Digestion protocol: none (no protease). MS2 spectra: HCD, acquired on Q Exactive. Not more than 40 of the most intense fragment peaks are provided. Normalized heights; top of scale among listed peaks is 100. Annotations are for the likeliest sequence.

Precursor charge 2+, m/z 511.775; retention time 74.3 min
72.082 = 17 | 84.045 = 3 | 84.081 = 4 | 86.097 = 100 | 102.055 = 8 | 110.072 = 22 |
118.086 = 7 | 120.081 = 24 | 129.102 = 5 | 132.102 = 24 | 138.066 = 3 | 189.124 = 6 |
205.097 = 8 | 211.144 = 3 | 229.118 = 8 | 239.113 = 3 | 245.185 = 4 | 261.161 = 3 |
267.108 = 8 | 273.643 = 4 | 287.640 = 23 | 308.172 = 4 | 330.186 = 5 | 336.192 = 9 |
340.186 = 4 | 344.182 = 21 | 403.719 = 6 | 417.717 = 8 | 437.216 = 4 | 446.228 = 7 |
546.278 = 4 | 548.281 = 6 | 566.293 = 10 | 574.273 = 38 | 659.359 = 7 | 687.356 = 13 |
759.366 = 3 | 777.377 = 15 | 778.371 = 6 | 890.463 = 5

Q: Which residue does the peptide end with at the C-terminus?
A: L/I = leucine or isoleucine.

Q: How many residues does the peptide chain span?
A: Peptide length = 9 residues.

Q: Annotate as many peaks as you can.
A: 132.102 = y1; 189.124 = y2; 336.192 = y3; 267.108 = b2; 437.216 = b4; 574.273 = b5; 287.640 = b5 2+; 687.356 = b6; 344.182 = b6 2+; 417.717 = b7 2+; 446.228 = b8 2+; 239.113 = a2; 546.278 = a5; 659.359 = a6; 205.097 = internal FG; 261.161 = internal IF; 308.172 = internal IGH; 84.045 = Imm-E-H2O; 86.097 = Imm-L/I; 102.055 = Imm-E; 110.072 = Imm-H; 120.081 = Imm-F

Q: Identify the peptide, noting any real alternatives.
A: HEIGHIFGL - 0.99

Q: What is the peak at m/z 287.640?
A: The peak at m/z 287.640 comes from b5 2+, that is, the first 5 residues (HEIGH), charge 2+.

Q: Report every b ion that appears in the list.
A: b2, b4, b5, b6, b7 and b8.

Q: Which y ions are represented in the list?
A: y1, y2 and y3.